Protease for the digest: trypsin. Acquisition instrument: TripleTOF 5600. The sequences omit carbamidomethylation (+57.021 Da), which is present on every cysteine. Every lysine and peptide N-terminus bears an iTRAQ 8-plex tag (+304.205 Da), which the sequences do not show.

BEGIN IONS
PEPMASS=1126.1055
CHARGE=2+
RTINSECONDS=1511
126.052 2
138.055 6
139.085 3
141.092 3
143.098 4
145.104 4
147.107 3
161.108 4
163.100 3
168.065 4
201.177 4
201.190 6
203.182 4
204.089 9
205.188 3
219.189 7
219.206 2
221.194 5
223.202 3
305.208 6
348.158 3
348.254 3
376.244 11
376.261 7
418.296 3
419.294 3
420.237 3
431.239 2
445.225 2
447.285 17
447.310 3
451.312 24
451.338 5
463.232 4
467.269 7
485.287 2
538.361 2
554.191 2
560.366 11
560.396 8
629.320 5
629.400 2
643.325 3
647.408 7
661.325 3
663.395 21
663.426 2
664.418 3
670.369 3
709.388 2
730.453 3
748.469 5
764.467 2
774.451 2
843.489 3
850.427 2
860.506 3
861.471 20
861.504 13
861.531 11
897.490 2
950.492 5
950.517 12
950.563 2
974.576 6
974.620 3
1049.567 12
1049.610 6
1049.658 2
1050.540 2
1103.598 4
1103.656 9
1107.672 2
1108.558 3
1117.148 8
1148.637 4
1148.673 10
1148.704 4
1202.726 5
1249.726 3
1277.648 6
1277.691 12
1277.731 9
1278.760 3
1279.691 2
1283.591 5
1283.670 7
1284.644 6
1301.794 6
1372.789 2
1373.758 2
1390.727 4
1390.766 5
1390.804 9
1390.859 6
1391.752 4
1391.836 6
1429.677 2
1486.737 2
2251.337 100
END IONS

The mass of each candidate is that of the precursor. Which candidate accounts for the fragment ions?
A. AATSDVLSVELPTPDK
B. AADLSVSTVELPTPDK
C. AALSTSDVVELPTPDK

The answer is AALSTSDVVELPTPDK, option C.

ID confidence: 0.99
Ion assignments: {"451.31": "y1", "663.40": "y3", "861.50": "y5", "974.58": "y6", "1103.60": "y7", "376.24": "b1", "447.29": "b2", "560.37": "b3", "647.41": "b4", "950.52": "b7", "1049.57": "b8", "1148.64": "b9", "1277.69": "b10", "1390.77": "b11", "843.49": "y5-H2O", "629.40": "b4-H2O", "730.45": "b5-H2O", "1372.79": "b11-H2O", "348.25": "a1", "419.29": "a2", "1117.15": "p-H2O++"}